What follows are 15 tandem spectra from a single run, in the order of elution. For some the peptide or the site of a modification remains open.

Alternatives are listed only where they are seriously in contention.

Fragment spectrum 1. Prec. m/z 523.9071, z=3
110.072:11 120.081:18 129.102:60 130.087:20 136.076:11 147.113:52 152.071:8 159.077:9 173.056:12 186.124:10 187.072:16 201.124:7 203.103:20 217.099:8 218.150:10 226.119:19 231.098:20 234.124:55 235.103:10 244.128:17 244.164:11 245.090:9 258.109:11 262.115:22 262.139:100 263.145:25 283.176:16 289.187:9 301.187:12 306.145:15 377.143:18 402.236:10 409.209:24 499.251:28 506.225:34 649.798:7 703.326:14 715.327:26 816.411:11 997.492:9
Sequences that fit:
1) DGVDGEPGKP[+15.9949]GEDGPK (prob. 35%)
Peaks accounted for: y1-H2O+ at 129.102 | y1-NH3+ at 130.087 | y1+ at 147.113 | b2+ at 173.056 | a3+ at 244.128 | y2+ at 244.164 | y3-H2O+ at 283.176 | y3+ at 301.187 | y10++ at 499.251 | y13++ at 649.798 | y7+ at 715.327 | y10+ at 997.492

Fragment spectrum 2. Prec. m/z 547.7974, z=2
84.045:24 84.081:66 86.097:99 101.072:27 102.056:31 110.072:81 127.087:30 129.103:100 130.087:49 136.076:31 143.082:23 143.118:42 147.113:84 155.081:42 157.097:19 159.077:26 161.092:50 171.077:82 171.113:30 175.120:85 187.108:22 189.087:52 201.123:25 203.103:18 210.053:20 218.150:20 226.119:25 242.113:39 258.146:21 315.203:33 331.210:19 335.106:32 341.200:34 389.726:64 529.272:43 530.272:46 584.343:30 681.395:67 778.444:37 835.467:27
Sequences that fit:
1) TSAGPPPATPAK (prob. 99%)
Mods: none
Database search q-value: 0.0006
Taxon: Caenorhabditis elegans
Termini: one end was not made by the enzyme
Order not shown by the fragments: T1-S2, P7-T9
Peaks accounted for: Imm-K-NH3 at 84.081 | internal-GP-CO at 127.087 | y1-H2O+ at 129.103 | y1-NH3+ at 130.087 | y1+ at 147.113 | internal-GP at 155.081 | internal-SA at 159.077 | a2+ at 161.092 | b2-H2O+ at 171.077 | b2+ at 189.087 | y2-NH3+ at 201.123 | y2+ at 218.150 | internal-AGP at 226.119 | b3-H2O+ at 242.113 | y3+ at 315.203 | y7++ at 341.200 | y8++ at 389.726 | y6+ at 584.343 | y7+ at 681.395 | y8+ at 778.444 | y9+ at 835.467

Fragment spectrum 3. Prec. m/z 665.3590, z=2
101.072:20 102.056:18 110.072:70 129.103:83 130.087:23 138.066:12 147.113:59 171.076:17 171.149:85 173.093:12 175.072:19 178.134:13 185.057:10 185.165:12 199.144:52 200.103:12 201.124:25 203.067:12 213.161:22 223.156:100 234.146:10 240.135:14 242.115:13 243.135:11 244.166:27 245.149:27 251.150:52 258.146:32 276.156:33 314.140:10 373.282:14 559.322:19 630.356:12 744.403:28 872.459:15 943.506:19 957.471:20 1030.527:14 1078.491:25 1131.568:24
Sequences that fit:
1) VVTSAQNANAQVK (prob. 99%)
Mods: none
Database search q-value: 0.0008
Taxon: Caenorhabditis elegans
Termini: one end was not made by the enzyme
Order not shown by the fragments: N9-V12
Peaks accounted for: Imm-Q at 101.072 | y1-H2O+ at 129.103 | y1-NH3+ at 130.087 | y1+ at 147.113 | a2+ at 171.149 | b2+ at 199.144 | y5+ at 559.322 | y6+ at 630.356 | y7+ at 744.403 | y8+ at 872.459 | y9+ at 943.506 | y10+ at 1030.527 | y11+ at 1131.568

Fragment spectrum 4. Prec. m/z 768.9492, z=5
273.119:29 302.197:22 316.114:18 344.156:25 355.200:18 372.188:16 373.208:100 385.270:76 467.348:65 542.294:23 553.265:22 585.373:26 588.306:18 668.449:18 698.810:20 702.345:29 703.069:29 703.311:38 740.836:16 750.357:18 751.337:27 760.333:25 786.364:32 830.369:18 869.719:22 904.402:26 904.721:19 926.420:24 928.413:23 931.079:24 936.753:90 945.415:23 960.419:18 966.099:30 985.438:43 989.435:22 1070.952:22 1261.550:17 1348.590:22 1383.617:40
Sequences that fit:
1) VVSGQAEDASSPSQQVQHTQDSSHSSTQNENSQPEK with an M+2 precursor (prob. 90%)
Mods: none
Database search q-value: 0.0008
Taxon: Caenorhabditis elegans
Order not shown by the fragments: V1-A6, E7-D8, A9-S11, S13-Q17, H18-D21, S22-H24, S26-T27, N29-E30, S32-Q33, P34-K36
Peaks accounted for: internal-SGQ at 273.119 | internal-AED at 316.114 | internal-SQQ at 344.156 | y3-H2O+ at 355.200 | internal-VSGQ at 372.188 | y3+ at 373.208 | b6+ at 542.294 | y5+ at 588.306 | y6+ at 702.345 | b8+ at 786.364 | y15++ at 830.369 | y24+++ at 904.402 | b10-H2O+ at 926.420 | y8-NH3+ at 928.413 | y25+++ at 936.753 | y8+ at 945.415 | y19++ at 1070.952 | y11+ at 1261.550 | y12+ at 1348.590 | b27++ at 1383.617

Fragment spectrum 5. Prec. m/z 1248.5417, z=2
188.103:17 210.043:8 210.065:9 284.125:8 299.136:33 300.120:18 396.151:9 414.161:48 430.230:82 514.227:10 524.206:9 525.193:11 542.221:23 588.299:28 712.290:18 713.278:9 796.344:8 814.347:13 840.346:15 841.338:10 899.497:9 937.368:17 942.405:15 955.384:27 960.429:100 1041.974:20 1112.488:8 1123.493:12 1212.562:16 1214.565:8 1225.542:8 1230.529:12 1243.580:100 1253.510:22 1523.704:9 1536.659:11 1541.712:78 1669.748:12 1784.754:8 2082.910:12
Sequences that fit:
1) GGP[+15.9949]GEP[+15.9949]GQDGAP[+15.9949]GQP[+15.9949]GLP[+15.9949]GSDGTPGEK (prob. 35%)
Peaks accounted for: internal-PGE at 284.125 | internal-P[+15.9949]GQ at 299.136 | internal-P[+15.9949]GE at 300.120 | b5-H2O+ at 396.151 | b5+ at 414.161 | y4+ at 430.230 | internal-P[+15.9949]GQDGA at 542.221 | y6+ at 588.299 | b8+ at 712.290 | b11-H2O+ at 937.368 | y10-H2O+ at 942.405 | b11+ at 955.384 | y10+ at 960.429 | y22++ at 1041.974 | y13+ at 1243.580 | b14+ at 1253.510 | y16-H2O+ at 1523.704 | b17+ at 1536.659 | y16+ at 1541.712 | y18+ at 1669.748 | y22+ at 2082.910

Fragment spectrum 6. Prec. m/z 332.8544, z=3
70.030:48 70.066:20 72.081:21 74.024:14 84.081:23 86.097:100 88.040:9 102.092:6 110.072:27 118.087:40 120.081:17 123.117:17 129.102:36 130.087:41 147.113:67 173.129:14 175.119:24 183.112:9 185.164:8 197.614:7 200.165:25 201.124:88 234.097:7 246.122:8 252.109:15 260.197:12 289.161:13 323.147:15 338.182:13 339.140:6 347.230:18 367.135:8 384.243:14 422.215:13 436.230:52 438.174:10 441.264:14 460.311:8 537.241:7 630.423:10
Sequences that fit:
1) N[+0.9840]GGHAVISIK (prob. 99%)
Mods: deamidation on N1
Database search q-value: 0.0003
Taxon: Caenorhabditis elegans
Order not shown by the fragments: none
Peaks accounted for: Imm-V at 72.081 | Imm-K-NH3 at 84.081 | Imm-L/I at 86.097 | a1+ at 88.040 | Imm-H at 110.072 | y1-H2O+ at 129.102 | y1-NH3+ at 130.087 | y1+ at 147.113 | internal-IS-CO at 173.129 | internal-IS-H2O at 183.112 | internal-IS at 201.124 | internal-GGH at 252.109 | y2+ at 260.197 | internal-GGHA at 323.147 | a4+ at 339.140 | y3+ at 347.230 | b4+ at 367.135 | y7++ at 384.243 | b5+ at 438.174 | y9++ at 441.264 | y4+ at 460.311 | b6+ at 537.241 | y6+ at 630.423

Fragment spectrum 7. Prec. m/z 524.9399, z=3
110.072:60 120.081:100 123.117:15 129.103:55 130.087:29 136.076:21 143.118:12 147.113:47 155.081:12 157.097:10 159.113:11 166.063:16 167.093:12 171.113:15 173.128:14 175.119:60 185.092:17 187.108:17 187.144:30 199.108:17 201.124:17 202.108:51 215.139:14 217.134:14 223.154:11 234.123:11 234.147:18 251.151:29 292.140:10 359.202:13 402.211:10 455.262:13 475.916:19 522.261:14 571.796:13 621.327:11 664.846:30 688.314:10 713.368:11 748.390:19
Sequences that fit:
1) FPSVVTH[+57.0215]GESLQSK (prob. 70%)
Peaks accounted for: Imm-H at 110.072 | Imm-F at 120.081 | y1-H2O+ at 129.103 | y1-NH3+ at 130.087 | y1+ at 147.113 | internal-PS-CO at 157.097 | internal-SV-CO at 159.113 | internal-VT-CO at 173.128 | internal-PS at 185.092 | internal-SV at 187.108 | internal-VT at 201.124 | a2+ at 217.134 | y2+ at 234.147 | y13+++ at 475.916 | y9++ at 522.261 | y10++ at 571.796 | y11++ at 621.327 | y12++ at 664.846 | y13++ at 713.368 | y7+ at 748.390

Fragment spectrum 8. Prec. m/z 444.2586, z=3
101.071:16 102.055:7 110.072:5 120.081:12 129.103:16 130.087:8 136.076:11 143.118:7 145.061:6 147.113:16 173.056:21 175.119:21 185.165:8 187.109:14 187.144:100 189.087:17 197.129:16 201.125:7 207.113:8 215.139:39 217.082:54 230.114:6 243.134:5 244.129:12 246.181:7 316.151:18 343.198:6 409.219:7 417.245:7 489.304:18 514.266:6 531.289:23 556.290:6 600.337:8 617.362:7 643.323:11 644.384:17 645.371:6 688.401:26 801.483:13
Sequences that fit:
1) TISEVIAQGK[+58.0055]VK (prob. 75%)
Peaks accounted for: Imm-Q at 101.071 | Imm-E at 102.055 | y1-H2O+ at 129.103 | y1-NH3+ at 130.087 | y1+ at 147.113 | a2+ at 187.144 | internal-SE-CO at 189.087 | b2-H2O+ at 197.129 | internal-IS at 201.125 | b2+ at 215.139 | internal-SE at 217.082 | internal-GK[+58.0055] at 244.129 | y2+ at 246.181 | internal-SEV at 316.151 | internal-GK[+58.0055]V at 343.198 | y4+ at 489.304 | y5-NH3+ at 600.337 | y5+ at 617.362 | y6+ at 688.401 | y7+ at 801.483

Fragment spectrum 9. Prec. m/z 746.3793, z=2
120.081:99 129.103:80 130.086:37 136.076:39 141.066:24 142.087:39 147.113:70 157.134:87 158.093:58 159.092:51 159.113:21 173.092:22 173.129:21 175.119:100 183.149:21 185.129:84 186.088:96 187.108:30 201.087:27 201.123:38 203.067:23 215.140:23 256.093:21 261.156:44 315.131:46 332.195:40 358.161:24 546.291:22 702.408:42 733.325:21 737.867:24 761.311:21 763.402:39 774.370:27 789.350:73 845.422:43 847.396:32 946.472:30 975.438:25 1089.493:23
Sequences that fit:
1) NAEATQILEQM[+15.9949]VK with an M+1 precursor (prob. 40%)
Peaks accounted for: y1-H2O+ at 129.103 | y1-NH3+ at 130.086 | y1+ at 147.113 | a2+ at 158.093 | b2+ at 186.088 | b3+ at 315.131 | y6+ at 763.402

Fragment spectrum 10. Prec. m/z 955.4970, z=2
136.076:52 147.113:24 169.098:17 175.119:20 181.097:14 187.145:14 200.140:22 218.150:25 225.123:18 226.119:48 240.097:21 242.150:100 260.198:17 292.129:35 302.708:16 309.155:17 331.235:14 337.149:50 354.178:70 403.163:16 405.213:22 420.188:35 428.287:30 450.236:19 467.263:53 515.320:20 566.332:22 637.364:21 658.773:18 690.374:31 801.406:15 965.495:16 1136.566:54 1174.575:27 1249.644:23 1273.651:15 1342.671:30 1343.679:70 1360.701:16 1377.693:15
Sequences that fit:
1) LQYQQLGNFQGTSNLAK (prob. 99%)
Mods: none
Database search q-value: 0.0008
Taxon: Caenorhabditis elegans
Termini: one end was not made by the enzyme
Order not shown by the fragments: L1-Q2, G7-N8, F9-Q10, G11-N14
Peaks accounted for: Imm-Y at 136.076 | y1+ at 147.113 | y2-H2O+ at 200.140 | y2+ at 218.150 | b2-NH3+ at 225.123 | b2+ at 242.150 | y3+ at 331.235 | b3+ at 405.213 | internal-QYQ at 420.188 | y7+ at 690.374 | y8-NH3+ at 801.406 | y9+ at 965.495 | y11+ at 1136.566 | y12+ at 1249.644 | y13-NH3+ at 1360.701 | y13+ at 1377.693

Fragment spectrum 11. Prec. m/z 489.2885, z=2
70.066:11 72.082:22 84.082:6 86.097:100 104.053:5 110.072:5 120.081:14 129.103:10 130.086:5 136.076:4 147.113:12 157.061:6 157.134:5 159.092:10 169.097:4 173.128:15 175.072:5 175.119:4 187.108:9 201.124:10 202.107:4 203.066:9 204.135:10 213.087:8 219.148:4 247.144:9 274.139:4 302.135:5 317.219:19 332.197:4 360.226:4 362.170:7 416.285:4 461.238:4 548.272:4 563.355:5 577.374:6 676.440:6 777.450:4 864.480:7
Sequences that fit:
1) SDVVFLAVK (prob. 99%)
Mods: none
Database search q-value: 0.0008
Taxon: Caenorhabditis elegans
Order not shown by the fragments: S1-D2, A7-V8
Peaks accounted for: Imm-V at 72.082 | Imm-K-NH3 at 84.082 | Imm-L/I at 86.097 | Imm-F at 120.081 | y1-H2O+ at 129.103 | y1-NH3+ at 130.086 | y1+ at 147.113 | a2+ at 175.072 | b2+ at 203.066 | internal-VF-CO at 219.148 | internal-VF at 247.144 | a3+ at 274.139 | b3+ at 302.135 | y3+ at 317.219 | internal-FLA at 332.197 | internal-VFL at 360.226 | internal-DVVF at 461.238 | b5+ at 548.272 | y5+ at 577.374 | y6+ at 676.440

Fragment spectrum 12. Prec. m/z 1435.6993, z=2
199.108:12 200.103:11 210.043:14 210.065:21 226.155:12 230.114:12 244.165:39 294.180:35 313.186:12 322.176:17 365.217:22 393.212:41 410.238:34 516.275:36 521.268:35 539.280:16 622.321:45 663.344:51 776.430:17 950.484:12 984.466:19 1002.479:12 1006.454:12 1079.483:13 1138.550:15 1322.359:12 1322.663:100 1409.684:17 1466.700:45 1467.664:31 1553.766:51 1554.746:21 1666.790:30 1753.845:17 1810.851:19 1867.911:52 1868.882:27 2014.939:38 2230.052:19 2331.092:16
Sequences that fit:
1) EPLAQTSQFGGSLSGSPSTSSSIFGGGTPK with an M+1 precursor (prob. 99%)
Mods: none
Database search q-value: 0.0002
Taxon: Caenorhabditis elegans
Order not shown by the fragments: E1-Q5, S7-Q8, S12-L13, P17-S20, G25-T28, P29-K30
Peaks accounted for: a2+ at 199.108 | internal-AQ at 200.103 | y2-H2O+ at 226.155 | internal-QT at 230.114 | y2+ at 244.165 | internal-LAQ at 313.186 | b3-H2O+ at 322.176 | b4-H2O+ at 393.212 | internal-PLAQ at 410.238 | y6+ at 516.275 | b5-H2O+ at 521.268 | b5+ at 539.280 | b6-H2O+ at 622.321 | y7+ at 663.344 | y8+ at 776.430 | y10+ at 950.484 | b9-H2O+ at 984.466 | b9+ at 1002.479 | y14+ at 1322.663 | y15+ at 1409.684 | y16+ at 1466.700 | y17+ at 1553.766 | y19+ at 1753.845 | y20+ at 1810.851 | y21+ at 1867.911 | y22+ at 2014.939 | y24+ at 2230.052 | y25+ at 2331.092

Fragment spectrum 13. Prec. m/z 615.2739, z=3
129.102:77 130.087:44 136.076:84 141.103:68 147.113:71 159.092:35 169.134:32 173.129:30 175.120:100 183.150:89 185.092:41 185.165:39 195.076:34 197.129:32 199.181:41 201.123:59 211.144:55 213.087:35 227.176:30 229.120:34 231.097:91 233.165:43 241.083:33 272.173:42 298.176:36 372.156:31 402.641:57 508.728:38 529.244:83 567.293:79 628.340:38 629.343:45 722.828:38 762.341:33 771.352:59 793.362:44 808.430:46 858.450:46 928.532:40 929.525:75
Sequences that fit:
1) EEPLEADVDQLTQYR + a calcium ion in place of two protons (+37.947 Da) (site open) (prob. 40%)
Peaks accounted for: Imm-Y at 136.076 | y1+ at 175.120 | a2+ at 231.097 | b2-H2O+ at 241.083 | y13+++ at 529.244 | y4+ at 567.293 | y13++ at 793.362 | y6+ at 808.430

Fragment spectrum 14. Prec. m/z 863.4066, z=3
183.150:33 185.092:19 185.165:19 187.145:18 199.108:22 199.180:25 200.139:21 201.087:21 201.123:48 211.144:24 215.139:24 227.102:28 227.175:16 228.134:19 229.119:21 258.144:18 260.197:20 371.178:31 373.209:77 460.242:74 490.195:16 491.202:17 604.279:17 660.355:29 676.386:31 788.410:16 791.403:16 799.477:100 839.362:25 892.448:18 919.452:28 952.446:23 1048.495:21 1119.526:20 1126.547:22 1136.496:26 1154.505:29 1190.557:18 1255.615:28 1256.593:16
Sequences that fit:
1) KFDSM[+15.9949]VDIDSIEAAEMQSISPEK with an M+2 precursor (prob. 99%)
Mods: oxidation on M5
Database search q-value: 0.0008
Taxon: Caenorhabditis elegans
Order not shown by the fragments: K1-D7, D9-S10, I11-E12, S18-I19, P21-K23
Peaks accounted for: y2-H2O+ at 258.144 | y3+ at 373.209 | y4+ at 460.242 | y6+ at 660.355 | y7+ at 788.410 | b7+ at 839.362 | y8+ at 919.452 | b8+ at 952.446 | y9+ at 1048.495 | y10+ at 1119.526 | b10-H2O+ at 1136.496 | b10+ at 1154.505 | y11+ at 1190.557

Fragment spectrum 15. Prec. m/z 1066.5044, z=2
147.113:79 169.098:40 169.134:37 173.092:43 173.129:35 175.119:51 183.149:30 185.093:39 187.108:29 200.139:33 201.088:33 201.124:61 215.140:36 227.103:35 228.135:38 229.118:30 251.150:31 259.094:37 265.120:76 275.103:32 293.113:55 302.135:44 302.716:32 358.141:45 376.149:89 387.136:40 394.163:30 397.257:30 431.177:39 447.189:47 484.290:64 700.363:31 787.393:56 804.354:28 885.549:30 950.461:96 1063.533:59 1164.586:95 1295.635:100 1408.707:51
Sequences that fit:
1) EYTAEELMTLYSTDSHLK with an M+1 precursor (prob. 99%)
Mods: none
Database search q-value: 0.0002
Taxon: Caenorhabditis elegans
Order not shown by the fragments: E1-Y2, A4-E6, T13-D14, H16-L17
Peaks accounted for: y1+ at 147.113 | internal-TA at 173.092 | internal-AE at 201.088 | internal-TL at 215.140 | internal-HL at 251.150 | internal-EE at 259.094 | a2+ at 265.120 | b2-H2O+ at 275.103 | b2+ at 293.113 | internal-TAE at 302.135 | b3-H2O+ at 376.149 | b3+ at 394.163 | y3+ at 397.257 | internal-TAEE at 431.177 | b4-H2O+ at 447.189 | y4+ at 484.290 | y6+ at 700.363 | y7+ at 787.393 | y8+ at 950.461 | y9+ at 1063.533 | y10+ at 1164.586 | y11+ at 1295.635 | y12+ at 1408.707

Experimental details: The study covers Caenorhabditis elegans and Homo sapiens. Peptides were produced with trypsin as the protease. Peptides were fragmented with HCD and the spectra were recorded on Q Exactive HF.